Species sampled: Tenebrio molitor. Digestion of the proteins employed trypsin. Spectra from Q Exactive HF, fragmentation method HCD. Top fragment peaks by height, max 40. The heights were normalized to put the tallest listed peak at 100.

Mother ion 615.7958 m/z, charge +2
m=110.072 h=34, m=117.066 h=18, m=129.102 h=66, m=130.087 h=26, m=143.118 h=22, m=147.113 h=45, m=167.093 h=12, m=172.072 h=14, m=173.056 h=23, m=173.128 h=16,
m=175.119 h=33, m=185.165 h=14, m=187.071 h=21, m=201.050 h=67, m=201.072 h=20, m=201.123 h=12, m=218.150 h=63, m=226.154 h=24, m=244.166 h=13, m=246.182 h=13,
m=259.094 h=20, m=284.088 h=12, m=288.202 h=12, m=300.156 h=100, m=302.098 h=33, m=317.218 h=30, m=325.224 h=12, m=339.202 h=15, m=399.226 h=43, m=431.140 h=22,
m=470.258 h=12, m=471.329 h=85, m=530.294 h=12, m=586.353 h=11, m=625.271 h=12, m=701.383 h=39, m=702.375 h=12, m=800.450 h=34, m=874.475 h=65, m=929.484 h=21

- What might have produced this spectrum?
  1) N[+0.9840]GEEVDDPKVK	98%

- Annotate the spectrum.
  129.102: y1-H2O
130.087: y1-NH3
147.113: y1
173.056: b2
246.182: y2
284.088: b3-H2O
302.098: b3
325.224: int PKV
431.140: b4
471.329: y4
586.353: y5
701.383: y6
800.450: y7

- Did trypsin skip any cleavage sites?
  Yes, 1: after K9.

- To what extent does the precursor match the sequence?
  Calculation gives m/z 615.7961, hence an error of -0.4 ppm.

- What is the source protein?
  12 kDa hemolymph protein c (Q7YWD6), residues 48 to 58.

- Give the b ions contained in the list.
  b2, b3 and b4.